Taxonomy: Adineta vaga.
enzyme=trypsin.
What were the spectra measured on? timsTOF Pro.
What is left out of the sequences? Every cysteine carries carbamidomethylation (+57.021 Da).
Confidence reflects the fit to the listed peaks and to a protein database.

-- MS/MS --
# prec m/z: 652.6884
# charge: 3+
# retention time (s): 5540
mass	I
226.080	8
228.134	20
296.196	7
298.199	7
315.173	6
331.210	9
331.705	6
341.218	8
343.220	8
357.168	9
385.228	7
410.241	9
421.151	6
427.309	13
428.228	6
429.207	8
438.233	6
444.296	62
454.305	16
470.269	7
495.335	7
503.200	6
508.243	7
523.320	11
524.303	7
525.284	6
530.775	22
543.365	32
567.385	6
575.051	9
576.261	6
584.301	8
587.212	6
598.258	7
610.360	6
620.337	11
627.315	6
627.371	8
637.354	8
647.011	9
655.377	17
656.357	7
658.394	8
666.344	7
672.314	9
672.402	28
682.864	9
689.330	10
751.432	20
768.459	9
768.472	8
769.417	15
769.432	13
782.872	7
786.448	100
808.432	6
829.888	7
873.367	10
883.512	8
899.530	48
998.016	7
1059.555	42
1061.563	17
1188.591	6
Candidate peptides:
1. LNIISNLECINEVIGVR | 0.99
Precursor error: -3.9 ppm
Matched intensity: 56%
Backbone bonds with an ion: 12 of 16
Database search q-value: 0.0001
Matched peaks:
ion	m/z
b2	228.134
y3	331.210
b3	341.218
y4	444.296
b4	454.305
b5-H2O	523.320
b5-NH3	524.303
y5	543.365
p-NH3³⁺	647.011
b6	655.377
y6	672.402
b7-NH3	751.432
b7	768.459
y7-NH3	769.417
y7	786.448
y14²⁺	808.432
y8	899.530
y9	1059.555
y10	1188.591